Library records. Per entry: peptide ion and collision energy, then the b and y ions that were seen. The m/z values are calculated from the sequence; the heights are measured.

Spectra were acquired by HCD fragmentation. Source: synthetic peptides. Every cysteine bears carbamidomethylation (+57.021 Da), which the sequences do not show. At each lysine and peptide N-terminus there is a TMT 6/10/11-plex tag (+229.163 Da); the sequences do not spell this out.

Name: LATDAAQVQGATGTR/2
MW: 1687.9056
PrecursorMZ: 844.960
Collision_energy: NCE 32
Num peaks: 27
175.12 25 y1
276.17 3 y2
333.19 8 y3
343.25 82 b1
414.29 51 b2
434.24 8 y4
505.27 4 y5
515.34 20 b3
562.29 17 y6
630.37 100 b4
690.35 16 y7
701.40 24 b5
772.44 24 b6
789.42 15 y8
900.50 33 b7
917.48 13 y9
988.52 15 y10
999.57 17 b8
1059.55 62 y11
1127.63 9 b9
1174.58 14 y12
1184.65 4 b10
1255.68 5 b11
1275.63 23 y13
1346.67 40 y14
1356.73 2 b12
1514.80 5 b14

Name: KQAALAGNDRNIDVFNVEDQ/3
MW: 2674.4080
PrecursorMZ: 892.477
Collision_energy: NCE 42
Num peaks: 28
147.08 60 y1
262.10 31 y2
294.22 16 b1^2+
358.25 36 b2^2+
391.15 3 y3
393.77 60 b3^2+
429.28 68 b4^2+
485.83 43 b5^2+
521.34 28 b6^2+
549.86 11 b7^2+
587.43 32 b1
606.88 11 b8^2+
664.39 32 b9^2+
715.49 16 b2
742.44 8 b10^2+
786.52 16 b3
799.46 12 b11^2+
856.00 5 b12^2+
857.56 20 b4
913.52 100 b13^2+
963.05 11 b14^2+
970.64 9 b5
1036.59 8 b15^2+
1093.61 16 b16^2+
1098.70 3 b7
1212.75 1 b8
1327.77 8 b9
1597.92 1 b11

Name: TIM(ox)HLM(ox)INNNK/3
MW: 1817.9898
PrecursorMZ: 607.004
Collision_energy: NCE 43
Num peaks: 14
331.22 42 b1
364.70 84 b4^2+
376.28 65 y1
421.24 21 b5^2+
444.30 94 b2
490.32 47 y2
494.76 10 b6^2+
591.34 100 b3
604.36 48 y3
718.40 69 y4
728.40 37 b4
831.49 24 y5
841.48 5 b5
978.52 3 y6